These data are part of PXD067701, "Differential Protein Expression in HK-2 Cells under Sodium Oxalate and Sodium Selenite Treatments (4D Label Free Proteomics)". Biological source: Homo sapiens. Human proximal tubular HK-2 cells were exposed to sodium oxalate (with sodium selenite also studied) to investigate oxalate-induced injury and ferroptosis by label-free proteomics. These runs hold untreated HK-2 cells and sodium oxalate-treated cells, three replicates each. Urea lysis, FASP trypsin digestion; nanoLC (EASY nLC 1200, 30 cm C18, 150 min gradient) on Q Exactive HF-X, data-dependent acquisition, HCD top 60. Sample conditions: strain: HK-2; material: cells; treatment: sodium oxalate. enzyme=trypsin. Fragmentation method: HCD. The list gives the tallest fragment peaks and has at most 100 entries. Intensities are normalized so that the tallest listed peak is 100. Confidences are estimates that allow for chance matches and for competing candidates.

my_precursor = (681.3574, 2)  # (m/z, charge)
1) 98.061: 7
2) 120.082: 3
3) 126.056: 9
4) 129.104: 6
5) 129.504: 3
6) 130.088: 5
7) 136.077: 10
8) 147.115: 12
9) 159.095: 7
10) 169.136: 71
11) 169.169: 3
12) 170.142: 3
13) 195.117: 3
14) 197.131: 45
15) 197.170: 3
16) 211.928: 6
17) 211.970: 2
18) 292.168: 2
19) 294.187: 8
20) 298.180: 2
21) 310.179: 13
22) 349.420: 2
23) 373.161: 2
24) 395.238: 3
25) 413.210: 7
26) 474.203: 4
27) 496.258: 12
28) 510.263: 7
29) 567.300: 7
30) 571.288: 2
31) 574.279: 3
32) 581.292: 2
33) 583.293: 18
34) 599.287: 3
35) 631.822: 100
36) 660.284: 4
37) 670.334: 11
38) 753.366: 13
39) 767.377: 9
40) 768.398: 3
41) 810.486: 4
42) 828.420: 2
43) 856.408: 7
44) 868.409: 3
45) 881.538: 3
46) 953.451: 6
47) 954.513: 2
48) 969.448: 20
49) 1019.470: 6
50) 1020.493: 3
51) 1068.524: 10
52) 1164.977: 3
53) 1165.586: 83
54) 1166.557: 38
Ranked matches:
  VPPVTDWAWYK, 99%
Monoisotopic mass: 1360.6816 Da | Error: +13.7 ppm | Backbone bonds with an ion: 9 of 10 | Specificity: one end was not made by the enzyme | Residues the ladder does not order: D6-W7
Fragment ions: 129.104 y(1)-H2O | 130.088 y(1)-NH3 | 136.077 immonium Y | 147.115 y(1) | 159.095 immonium W | 169.136 a(2) | 197.131 b(2) | 292.168 y(2)-H2O | 294.187 b(3) | 298.180 internal-PVT | 310.179 y(2) | 413.210 internal-PVTD | 474.203 internal-TDWA | 496.258 y(3) | 510.263 internal-PPVTD | 567.300 y(4) | 574.279 y(9)-H2O^2+ | 583.293 y(9)^2+ | 599.287 internal-PVTDW | 631.822 y(10)^2+ | 868.409 y(6) | 969.448 y(7) | 1068.524 y(8) | 1165.586 y(9)